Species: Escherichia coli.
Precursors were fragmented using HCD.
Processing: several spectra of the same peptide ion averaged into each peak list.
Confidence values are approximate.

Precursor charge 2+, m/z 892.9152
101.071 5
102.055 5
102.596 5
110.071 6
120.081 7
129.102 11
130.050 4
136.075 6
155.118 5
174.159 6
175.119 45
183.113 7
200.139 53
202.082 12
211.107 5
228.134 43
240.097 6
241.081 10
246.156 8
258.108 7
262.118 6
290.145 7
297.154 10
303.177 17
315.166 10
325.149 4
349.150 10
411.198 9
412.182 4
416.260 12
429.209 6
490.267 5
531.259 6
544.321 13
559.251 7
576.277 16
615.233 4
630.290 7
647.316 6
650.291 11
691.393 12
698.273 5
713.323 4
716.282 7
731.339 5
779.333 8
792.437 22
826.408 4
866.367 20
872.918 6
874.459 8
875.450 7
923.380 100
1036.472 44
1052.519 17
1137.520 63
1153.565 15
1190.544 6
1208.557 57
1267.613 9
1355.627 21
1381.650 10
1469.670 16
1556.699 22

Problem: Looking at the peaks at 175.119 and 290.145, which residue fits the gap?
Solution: The spacing comes out at 115.026. That corresponds to aspartate (D), residue mass 115.027.

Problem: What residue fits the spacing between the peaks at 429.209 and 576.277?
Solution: The separation is 147.068, consistent with phenylalanine (F) at residue mass 147.068.

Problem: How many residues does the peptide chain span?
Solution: The peptide is 16 residues long.

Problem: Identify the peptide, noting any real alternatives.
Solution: NLSNFASLGSQ[+15.9949]C[+57.0215]TVDR (confident)

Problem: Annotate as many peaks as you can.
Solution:
120.081  immonium F
175.119  y1
200.139  a2
211.107  b2-17
228.134  b2
290.145  y2
297.154  b3-18
315.166  b3
349.150  internal SNF
411.198  b4-18
412.182  b4-17
429.209  b4
490.267  y4
559.251  b5-17
576.277  b5
630.290  b6-17
647.316  b6
650.291  y5

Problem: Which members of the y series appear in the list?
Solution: y1, y2, y4 and y5.

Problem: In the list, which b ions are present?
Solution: b2, b3, b4, b5 and b6.